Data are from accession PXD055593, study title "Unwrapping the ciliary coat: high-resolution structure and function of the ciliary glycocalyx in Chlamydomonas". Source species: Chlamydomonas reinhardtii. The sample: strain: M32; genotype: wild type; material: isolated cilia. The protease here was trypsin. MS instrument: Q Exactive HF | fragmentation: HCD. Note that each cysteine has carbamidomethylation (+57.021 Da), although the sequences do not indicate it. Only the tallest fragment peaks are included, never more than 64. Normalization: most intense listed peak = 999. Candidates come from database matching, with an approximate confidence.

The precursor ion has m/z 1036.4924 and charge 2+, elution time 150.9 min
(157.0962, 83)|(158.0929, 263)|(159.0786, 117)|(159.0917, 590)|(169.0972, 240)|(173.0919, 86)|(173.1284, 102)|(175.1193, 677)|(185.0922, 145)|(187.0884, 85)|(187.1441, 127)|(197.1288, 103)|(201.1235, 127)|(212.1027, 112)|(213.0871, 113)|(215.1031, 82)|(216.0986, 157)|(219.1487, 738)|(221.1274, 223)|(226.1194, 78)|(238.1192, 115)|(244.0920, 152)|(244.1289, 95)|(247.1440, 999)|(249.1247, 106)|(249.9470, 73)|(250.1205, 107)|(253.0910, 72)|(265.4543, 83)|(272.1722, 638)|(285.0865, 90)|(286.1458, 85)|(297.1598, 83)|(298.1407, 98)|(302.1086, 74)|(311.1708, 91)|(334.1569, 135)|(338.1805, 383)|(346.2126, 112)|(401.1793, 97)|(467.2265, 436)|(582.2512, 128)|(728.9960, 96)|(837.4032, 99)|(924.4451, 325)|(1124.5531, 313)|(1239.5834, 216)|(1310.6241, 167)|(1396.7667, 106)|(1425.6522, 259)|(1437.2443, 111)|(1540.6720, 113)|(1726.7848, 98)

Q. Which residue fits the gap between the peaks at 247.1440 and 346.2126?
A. Delta = 99.0686; match: valine (V) (residue mass 99.0684).

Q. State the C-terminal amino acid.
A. R, that is, arginine.

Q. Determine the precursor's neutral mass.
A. 2070.970 Da = 2 × (m/z − 1.00728).

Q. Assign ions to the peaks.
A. y1 +R (175.1193), y2 +Y (338.1805), y3 +E (467.2265), y4 +D (582.2512), y7 +GVV (837.4032), y8 +S (924.4451), y10 +TV (1124.5531), y11 +D (1239.5834), y12 +A (1310.6241), y13 +D (1425.6522), y14 +D (1540.6720), b2 +VF (247.1440), b3 +V (346.2126), y1-NH3 (158.0929), a2 (219.1487), GV internal (157.0962), TV-CO internal (173.1284), TV internal (201.1235), VD internal (215.1031), VSG-H2O internal (226.1194), VSG internal (244.1289), VWD internal (401.1793), W immonium (159.0917)

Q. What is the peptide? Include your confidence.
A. VFVWDDADTVSGVVDEYR - 0.99

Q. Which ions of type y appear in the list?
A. y1, y2, y3, y4, y7, y8, y10, y11, y12, y13 and y14.